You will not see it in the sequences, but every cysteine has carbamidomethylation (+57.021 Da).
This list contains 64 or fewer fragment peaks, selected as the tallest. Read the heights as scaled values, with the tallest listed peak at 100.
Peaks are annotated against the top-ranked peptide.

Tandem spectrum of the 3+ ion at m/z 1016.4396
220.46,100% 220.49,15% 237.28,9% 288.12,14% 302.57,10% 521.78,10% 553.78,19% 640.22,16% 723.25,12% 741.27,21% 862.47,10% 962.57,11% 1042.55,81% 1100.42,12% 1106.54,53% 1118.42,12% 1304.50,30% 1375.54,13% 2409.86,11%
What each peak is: y7+ (862.47), y9+ +PM(ox) (1106.54), y9++ (553.78), b5+ (640.22), b6+ +T (741.27), b9+ +FET (1118.42), b11+ +AD (1304.50), b12+ +A (1375.54), y9-CH4SO+ (1042.55), y9-CH4SO++ (521.78), b6-H2O+ (723.25), b9-H2O+ (1100.42), internal-TAD (288.12)
Candidate peptides: {"(ac)-SDEEHTFETADAGSSATYPM(ox)QCSALRK": 0.90}
Formula: C125H191N35O50S2
Precursor mass error: +1.6 ppm
Share of listed intensity explained: 66%
Bonds covered: 7 of 26
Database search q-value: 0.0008
Species: Saccharomyces cerevisiae
Measured neutral mass: 3046.297 Da

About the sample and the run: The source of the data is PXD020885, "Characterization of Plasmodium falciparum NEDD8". The sample analysed here came from Saccharomyces cerevisiae. Conditions of this sample: strain: BY4741; material: anti-HA immunoprecipitate of cell lysate; genotype: rub1 deletion expressing HA-tagged yeast Rub1; treatment: anti-HA immunoprecipitation; medium: YPD; extract: in-gel tryptic digest. The proteins were cleaved with trypsin. How were the spectra acquired? On Q Exactive HF, using HCD.